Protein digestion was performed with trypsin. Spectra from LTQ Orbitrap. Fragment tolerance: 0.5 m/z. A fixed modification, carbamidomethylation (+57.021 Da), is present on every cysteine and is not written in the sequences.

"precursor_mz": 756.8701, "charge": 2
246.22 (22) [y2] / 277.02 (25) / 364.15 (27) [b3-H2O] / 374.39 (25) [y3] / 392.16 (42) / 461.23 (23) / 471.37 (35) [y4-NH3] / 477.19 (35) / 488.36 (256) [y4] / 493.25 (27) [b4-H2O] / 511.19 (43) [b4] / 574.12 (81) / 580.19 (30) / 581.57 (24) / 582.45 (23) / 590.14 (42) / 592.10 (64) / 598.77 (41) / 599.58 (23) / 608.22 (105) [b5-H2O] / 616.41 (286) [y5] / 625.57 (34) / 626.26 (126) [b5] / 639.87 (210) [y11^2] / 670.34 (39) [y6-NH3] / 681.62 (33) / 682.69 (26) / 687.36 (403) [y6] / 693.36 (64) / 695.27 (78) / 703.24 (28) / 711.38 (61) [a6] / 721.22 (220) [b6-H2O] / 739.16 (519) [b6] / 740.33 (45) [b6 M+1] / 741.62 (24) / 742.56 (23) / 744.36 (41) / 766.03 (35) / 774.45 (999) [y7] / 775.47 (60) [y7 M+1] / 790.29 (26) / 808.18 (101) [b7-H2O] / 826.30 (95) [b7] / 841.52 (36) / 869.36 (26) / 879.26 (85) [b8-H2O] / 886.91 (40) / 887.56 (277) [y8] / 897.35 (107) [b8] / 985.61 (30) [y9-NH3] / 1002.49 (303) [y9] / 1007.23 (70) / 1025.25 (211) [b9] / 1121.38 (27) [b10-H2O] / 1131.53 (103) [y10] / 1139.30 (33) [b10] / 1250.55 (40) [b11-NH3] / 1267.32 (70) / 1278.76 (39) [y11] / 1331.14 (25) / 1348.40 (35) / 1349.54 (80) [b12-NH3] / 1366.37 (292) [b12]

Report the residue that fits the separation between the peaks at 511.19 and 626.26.
The residue mass of aspartate (D) is 115.03, which matches the gap of 115.07.

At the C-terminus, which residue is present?
K, that is, lysine.

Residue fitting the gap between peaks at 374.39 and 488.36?
The gap equals 113.97 and corresponds to asparagine (N), which has a residue mass of 114.04.

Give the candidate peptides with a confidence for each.
FSFEDISAQNQVK (prob. 0.99)